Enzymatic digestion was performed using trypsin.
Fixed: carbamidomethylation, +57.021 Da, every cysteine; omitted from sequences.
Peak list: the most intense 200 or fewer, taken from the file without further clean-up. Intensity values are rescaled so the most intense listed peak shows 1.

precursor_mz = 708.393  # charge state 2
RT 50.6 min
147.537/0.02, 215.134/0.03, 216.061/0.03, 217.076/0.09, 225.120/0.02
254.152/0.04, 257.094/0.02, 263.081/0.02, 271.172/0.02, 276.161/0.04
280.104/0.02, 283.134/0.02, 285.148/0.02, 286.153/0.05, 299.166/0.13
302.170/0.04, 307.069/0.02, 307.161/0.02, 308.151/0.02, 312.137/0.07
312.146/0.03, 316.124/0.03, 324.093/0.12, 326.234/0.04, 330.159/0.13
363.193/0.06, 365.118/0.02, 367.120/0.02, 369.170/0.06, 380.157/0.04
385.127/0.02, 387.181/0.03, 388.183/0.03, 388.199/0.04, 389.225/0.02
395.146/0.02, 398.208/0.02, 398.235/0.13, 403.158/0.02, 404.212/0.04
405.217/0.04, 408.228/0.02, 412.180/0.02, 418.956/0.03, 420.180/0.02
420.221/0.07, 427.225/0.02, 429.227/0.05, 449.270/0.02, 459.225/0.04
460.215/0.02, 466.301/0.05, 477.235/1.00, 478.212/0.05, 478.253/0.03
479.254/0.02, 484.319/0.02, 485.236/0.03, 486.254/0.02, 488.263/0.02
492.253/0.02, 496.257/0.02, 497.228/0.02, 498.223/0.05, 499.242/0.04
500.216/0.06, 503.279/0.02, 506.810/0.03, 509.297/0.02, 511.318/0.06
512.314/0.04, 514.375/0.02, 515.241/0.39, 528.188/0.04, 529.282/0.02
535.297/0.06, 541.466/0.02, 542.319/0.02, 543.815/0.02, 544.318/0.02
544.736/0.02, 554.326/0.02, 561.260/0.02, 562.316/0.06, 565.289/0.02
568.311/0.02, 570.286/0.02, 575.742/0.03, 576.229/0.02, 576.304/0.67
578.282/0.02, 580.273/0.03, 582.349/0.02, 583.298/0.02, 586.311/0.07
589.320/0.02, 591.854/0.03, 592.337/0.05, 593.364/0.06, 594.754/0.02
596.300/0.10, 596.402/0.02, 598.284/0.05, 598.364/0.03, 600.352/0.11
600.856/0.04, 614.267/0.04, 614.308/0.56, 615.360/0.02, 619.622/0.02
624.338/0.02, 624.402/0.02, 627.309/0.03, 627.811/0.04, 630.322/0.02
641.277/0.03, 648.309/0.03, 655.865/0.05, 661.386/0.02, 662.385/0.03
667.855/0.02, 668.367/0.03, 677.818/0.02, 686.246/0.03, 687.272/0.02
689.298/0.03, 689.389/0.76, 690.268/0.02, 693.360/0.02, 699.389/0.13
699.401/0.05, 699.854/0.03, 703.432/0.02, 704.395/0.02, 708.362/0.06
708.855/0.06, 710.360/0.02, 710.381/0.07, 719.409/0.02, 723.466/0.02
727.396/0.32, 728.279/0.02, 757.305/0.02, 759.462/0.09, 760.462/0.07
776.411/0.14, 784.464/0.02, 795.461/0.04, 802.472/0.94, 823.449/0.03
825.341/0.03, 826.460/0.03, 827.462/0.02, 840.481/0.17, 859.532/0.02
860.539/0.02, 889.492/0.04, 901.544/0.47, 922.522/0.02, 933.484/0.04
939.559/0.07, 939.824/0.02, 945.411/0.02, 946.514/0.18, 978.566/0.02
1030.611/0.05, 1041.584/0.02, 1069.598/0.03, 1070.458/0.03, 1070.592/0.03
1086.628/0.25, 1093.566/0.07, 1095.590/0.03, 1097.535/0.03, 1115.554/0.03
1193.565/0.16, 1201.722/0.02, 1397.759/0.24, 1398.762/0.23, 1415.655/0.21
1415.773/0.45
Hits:
1) SELGQVLLVGGSTR	99%
Formula: C60H106N18O21 | Monoisotopic mass: 1414.7780 Da | Matched intensity: 61% | Bonds covered: 11 of 13 | Observed mass: 1414.771 Da | Peptide ends: one end was not made by the enzyme
Peak assignments: {"276.161": "y2", "363.193": "y3", "420.221": "y4", "477.235": "y5", "576.304": "y6", "689.389": "y7", "802.472": "y8", "901.544": "y9", "1086.628": "y11", "543.815": "y11(2+)", "600.352": "y12(2+)", "217.076": "b2", "330.159": "b3", "387.181": "b4", "515.241": "b5", "614.308": "b6", "727.396": "b7", "840.481": "b8", "939.559": "b9", "459.225": "y5-H2O", "460.215": "y5-NH3", "784.464": "y8-H2O", "1069.598": "y11-NH3", "535.297": "y11-NH3(2+)", "591.854": "y12-NH3(2+)", "655.865": "y13-H2O(2+)", "369.170": "b4-H2O", "497.228": "b5-H2O", "498.223": "b5-NH3", "596.300": "b6-H2O", "710.381": "b7-NH3", "823.449": "b8-NH3", "922.522": "b9-NH3", "978.566": "b10-H2O", "302.170": "a3", "586.311": "a6", "699.401": "a7", "699.389": "p-H2O(2+)", "1415.773": "p", "299.166": "int(LGQ)", "398.235": "int(LGQV)", "544.318": "y11(2+) isotope", "600.856": "y12(2+) isotope", "1070.592": "y11-NH3 isotope"}